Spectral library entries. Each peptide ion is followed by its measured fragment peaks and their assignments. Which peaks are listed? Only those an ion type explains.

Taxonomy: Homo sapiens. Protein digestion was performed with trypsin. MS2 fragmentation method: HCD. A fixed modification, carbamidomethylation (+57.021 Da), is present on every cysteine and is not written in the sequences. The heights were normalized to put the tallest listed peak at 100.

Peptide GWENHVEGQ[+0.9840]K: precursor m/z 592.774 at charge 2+
    m=129.103 i=38 [y1-H2O]
    m=147.114 i=47 [y1]
    m=216.114 i=49 [a2]
    m=244.109 i=100 [b2]
    m=333.177 i=60 [y3]
    m=397.698 i=13 [y7-H2O 2+]
    m=462.220 i=37 [y4]
    m=471.222 i=36 [y8 2+]
    m=561.290 i=29 [y5]
    m=564.260 i=16 [y9 2+]
    m=698.349 i=34 [y6]
    m=812.394 i=53 [y7]
    m=852.373 i=33 [b7]
    m=941.443 i=58 [y8]
    m=1038.434 i=18 [b9]
Certainty: confident, 99%

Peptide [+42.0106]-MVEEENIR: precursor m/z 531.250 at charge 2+
    m=84.045 i=9 [Imm-E-H2O]
    m=86.097 i=77 [Imm-L/I]
    m=102.056 i=22 [Imm-E]
    m=104.053 i=40 [Imm-M]
    m=112.087 i=7 [Imm-R-NH3]
    m=146.064 i=35 [a1]
    m=174.058 i=17 [b1]
    m=175.119 i=73 [y1]
    m=201.123 i=50 [int. VE-CO]
    m=229.118 i=49 [int. VE]
    m=273.127 i=20 [b2]
    m=288.203 i=8 [y2]
    m=402.247 i=32 [y3]
    m=642.317 i=5 [y5-H2O]
    m=660.329 i=79 [y5]
    m=771.364 i=18 [y6-H2O]
    m=789.371 i=100 [y6]
    m=888.447 i=28 [y7]
Certainty: confident, 99%